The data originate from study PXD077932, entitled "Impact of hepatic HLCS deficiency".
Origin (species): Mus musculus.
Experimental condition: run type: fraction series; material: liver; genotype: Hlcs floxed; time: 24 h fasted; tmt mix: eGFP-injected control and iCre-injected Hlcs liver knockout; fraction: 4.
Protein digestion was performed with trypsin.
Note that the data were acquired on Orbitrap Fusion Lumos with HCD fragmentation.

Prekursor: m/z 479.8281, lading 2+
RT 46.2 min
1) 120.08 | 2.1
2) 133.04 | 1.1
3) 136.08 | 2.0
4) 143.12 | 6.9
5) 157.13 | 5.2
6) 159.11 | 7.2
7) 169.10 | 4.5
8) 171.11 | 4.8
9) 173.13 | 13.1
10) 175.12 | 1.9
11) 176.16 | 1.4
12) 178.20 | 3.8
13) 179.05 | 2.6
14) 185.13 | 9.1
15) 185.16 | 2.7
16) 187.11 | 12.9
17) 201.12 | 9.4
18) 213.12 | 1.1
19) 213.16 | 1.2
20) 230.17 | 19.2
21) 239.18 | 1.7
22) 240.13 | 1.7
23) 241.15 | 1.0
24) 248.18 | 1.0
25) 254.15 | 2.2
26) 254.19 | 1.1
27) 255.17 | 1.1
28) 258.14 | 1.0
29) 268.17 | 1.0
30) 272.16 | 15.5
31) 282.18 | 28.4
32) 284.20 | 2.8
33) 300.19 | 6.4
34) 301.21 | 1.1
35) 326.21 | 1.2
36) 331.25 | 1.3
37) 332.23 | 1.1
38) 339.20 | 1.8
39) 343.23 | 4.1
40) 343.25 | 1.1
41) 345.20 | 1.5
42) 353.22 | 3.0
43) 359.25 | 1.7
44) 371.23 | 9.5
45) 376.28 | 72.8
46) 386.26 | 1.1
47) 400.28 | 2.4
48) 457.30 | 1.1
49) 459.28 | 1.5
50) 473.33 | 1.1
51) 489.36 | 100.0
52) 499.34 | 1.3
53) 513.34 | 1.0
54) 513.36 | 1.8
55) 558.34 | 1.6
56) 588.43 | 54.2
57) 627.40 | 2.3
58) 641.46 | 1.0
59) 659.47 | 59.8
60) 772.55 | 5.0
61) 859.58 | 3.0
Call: VSIAVIK[TMT6plex]
Certainty: confident, 99%
PTMs: a TMT 6/10/11-plex tag on K7; Error: -0.9 ppm; Share of listed intensity explained: 90%; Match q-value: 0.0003; Taxon: Mus musculus; Residues the ladder does not order: none
Fragment assignments:
143.12	internal AV-CO
157.13	internal IA-CO
159.11	a2
169.10	b2-H2O
171.11	internal AV
173.13	internal SI-CO
185.13	internal IA
185.16	internal VI-CO
187.11	b2
201.12	internal SI
213.16	internal VI
230.17	cleaved tag
254.15	internal SIA-H2O
272.16	internal SIA
282.18	b3-H2O
284.20	internal IAV
300.19	b3
343.23	a4
353.22	b4-H2O
359.25	y1-NH3
371.23	b4
376.28	y1
489.36	y2
588.43	y3
641.46	y4-H2O
659.47	y4
772.55	y5
859.58	y6